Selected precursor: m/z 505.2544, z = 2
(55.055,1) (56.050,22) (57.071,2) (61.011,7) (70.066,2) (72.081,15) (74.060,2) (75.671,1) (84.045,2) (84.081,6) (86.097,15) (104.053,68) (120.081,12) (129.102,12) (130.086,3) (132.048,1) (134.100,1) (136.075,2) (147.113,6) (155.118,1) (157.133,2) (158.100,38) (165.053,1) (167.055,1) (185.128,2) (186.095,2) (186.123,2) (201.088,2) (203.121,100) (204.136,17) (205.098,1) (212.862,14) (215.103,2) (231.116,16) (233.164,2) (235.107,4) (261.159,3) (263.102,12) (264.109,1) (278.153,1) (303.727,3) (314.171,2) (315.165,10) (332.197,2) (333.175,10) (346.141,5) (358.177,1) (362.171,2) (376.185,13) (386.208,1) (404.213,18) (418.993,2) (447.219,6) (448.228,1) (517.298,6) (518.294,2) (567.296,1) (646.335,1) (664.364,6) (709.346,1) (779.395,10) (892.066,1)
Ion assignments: y1+ 147.11, y2+ 204.14, y3+ 333.18, y4+ 404.21, y5+ 517.30, y6+ 664.36, y7+ 779.40, b2+ 231.12, b3+ 346.14, y1-H2O+ 129.10, y1-NH3+ 130.09, y2-H2O+ 186.12, y3-H2O+ 315.17, y4-H2O+ 386.21, a2+ 203.12, int. LA-CO 157.13, int. LA 185.13, int. AE 201.09, int. VD 215.10, int. FL-CO 233.16, int. DF-CO 235.11, int. FL 261.16, int. DF 263.10, int. LAE 314.17, int. FLA 332.20, int. VDF 362.17, int. DFL 376.19, int. DFLA 447.22, imm. V 72.08, imm. E-H2O 84.05, imm. K-NH3 84.08, imm. L/I 86.10, imm. M 104.05, imm. F 120.08
Plausible peptides:
* MVDFLAEGK (0.99)
Mods: none; Error: -0.8 ppm; Share of listed intensity explained: 77%; Bonds covered: 7 of 8; Species: Fructobacillus tropaeoli; Observed mass: 1008.494 Da

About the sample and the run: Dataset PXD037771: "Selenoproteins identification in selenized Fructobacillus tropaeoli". This one is from Fructobacillus tropaeoli. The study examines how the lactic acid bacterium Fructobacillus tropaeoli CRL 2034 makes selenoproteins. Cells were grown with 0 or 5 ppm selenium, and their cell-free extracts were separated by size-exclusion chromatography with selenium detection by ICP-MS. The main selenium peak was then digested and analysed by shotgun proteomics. The sample: strain: CRL 2034; material: cell-free extract; medium: MRSf; time: 24 h growth; extract: size-exclusion chromatography selenium peak fraction, trypsin digest. The proteins had been digested by trypsin. The peptide ions were fragmented by HCD; the mass spectrometer was Q Exactive HF.